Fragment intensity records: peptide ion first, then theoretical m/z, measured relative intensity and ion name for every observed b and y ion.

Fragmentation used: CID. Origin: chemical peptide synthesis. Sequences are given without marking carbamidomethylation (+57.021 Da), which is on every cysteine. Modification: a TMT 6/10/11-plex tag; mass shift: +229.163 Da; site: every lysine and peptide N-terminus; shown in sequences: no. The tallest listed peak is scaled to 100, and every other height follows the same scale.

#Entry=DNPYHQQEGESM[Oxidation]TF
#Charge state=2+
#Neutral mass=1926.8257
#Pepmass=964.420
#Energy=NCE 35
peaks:
345.197;38% b1,414.169;3% y3,
459.240;21% b2,501.201;3% y4,
556.293;14% b3,556.770;5% b7^2+,
605.246;3% y10^2+,621.291;14% b8^2+,
649.802;15% b9^2+,687.265;7% y6,
714.323;67% b10^2+,719.356;58% b4,
735.304;2% y12^2+,757.839;62% b11^2+,
792.325;51% y13^2+,816.308;9% y7,
831.357;59% b12^2+,856.415;100% b5,
881.881;84% b13^2+,944.367;19% y8,
984.474;62% b6,1072.425;16% y9,
1112.532;47% b7,1209.484;36% y10,
1241.575;64% b8,1298.596;12% b9,
1427.639;40% b10,1469.600;15% y12,
1514.671;9% b11,1583.643;31% y13

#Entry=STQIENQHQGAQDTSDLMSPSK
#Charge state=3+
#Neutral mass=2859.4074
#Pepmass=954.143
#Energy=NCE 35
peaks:
317.202;1% b1,376.276;7% y1,
418.250;2% b2,463.308;4% y2,
546.308;10% b3,547.292;3% y8^2+,
560.361;65% y3,584.301;16% b8^2+,
647.393;69% y4,648.331;53% b9^2+,
659.393;11% b4,676.841;14% b10^2+,
712.360;18% b11^2+,776.389;32% b12^2+,
778.433;42% y5,788.435;21% b5,
833.903;68% b13^2+,847.417;6% y14^2+,
884.427;11% b14^2+,891.517;47% y6,
902.478;14% b6,915.946;22% y15^2+,
927.943;11% b15^2+,985.456;100% b16^2+,
1006.544;15% y7,1030.537;34% b7,
1036.997;9% y17^2+,1041.998;74% b17^2+,
1093.576;24% y8,1101.518;3% y18^2+,
1107.518;62% b18^2+,1151.034;39% b19^2+,
1158.060;3% y19^2+,1167.596;27% b8,
1194.624;33% y9,1272.614;2% y21^2+,
1295.654;10% b9,1309.651;16% y10,
1352.676;10% b10,1423.713;3% b11,
1437.709;9% y11,1508.746;4% y12,
1551.771;1% b12,1565.768;17% y13,
1693.826;2% y14

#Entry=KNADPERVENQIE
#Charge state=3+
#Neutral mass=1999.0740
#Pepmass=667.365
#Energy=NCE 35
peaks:
351.239;2% b2^2+,386.758;2% b3^2+,
444.271;100% b4^2+,557.319;2% b6^2+,
635.369;1% b7^2+,731.357;3% y6,
749.425;3% b9^2+,806.446;4% b10^2+,
870.476;21% b11^2+,887.458;6% y7,
927.018;2% b12^2+,1113.553;28% y9

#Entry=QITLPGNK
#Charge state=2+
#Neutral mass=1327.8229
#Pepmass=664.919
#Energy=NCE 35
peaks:
358.229;26% b1,376.276;5% y1,
471.313;21% b2,490.319;3% y2,
547.340;4% y3,572.361;28% b3,
644.393;100% y4,685.445;40% b4,
757.477;15% y5,839.519;1% b6,
858.525;27% y6,953.562;3% b7,
971.609;22% y7

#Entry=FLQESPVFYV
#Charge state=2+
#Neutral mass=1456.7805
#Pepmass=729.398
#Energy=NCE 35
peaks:
281.150;32% y2,377.239;5% b1,
428.218;26% y3,490.323;11% b2,
618.381;11% b3,624.339;37% y5,
711.371;37% y6,747.424;21% b4,
834.456;47% b5,1030.577;79% b7,
1177.646;100% b8

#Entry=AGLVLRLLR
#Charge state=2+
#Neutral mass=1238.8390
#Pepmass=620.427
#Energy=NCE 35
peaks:
175.119;5% y1,288.203;10% y2,
301.207;12% b1,358.229;7% b2,
401.287;13% y3,420.287;15% b6^2+,
470.327;3% y8^2+,471.313;20% b3,
476.829;15% b7^2+,533.371;40% b8^2+,
557.388;7% y4,570.381;33% b4,
670.472;13% y5,683.465;13% b5,
769.541;12% y6,839.566;15% b6,
882.625;2% y7,939.646;13% y8,
952.651;8% b7,1065.735;100% b8

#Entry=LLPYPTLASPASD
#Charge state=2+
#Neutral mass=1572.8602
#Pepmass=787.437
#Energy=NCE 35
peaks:
343.254;14% b1,389.167;61% y4,
456.338;17% b2,476.199;53% y5,
547.236;12% y6,660.320;8% y7,
716.454;41% b4,761.368;3% y8,
813.507;1% b5,858.420;36% y9,
914.555;10% b6,1027.639;25% b7,
1098.676;70% b8,1118.536;16% y11,
1185.708;100% b9,1231.620;11% y12

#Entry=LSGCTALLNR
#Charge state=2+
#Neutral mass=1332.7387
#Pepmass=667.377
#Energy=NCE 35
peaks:
289.162;3% y2,343.254;31% b1,
344.211;3% y6^2+,402.246;11% y3,
430.286;14% b2,487.308;7% b3,
515.330;7% y4,586.367;10% y5,
647.338;10% b4,687.415;9% y6,
748.386;15% b5,819.423;56% b6,
847.445;8% y7,904.467;33% y8,
932.507;61% b7,991.499;100% y9,
1045.591;33% b8,1159.634;34% b9

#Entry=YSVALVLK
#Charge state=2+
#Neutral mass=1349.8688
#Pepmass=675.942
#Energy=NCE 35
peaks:
376.276;61% y1,393.234;37% b1,
479.829;3% y7^2+,480.266;45% b2,
489.360;100% y2,579.334;54% b3,
588.428;66% y3,650.371;77% b4,
701.512;51% y4,763.455;85% b5,
772.549;91% y5,862.524;95% b6,
871.618;34% y6,958.650;75% y7,
975.608;43% b7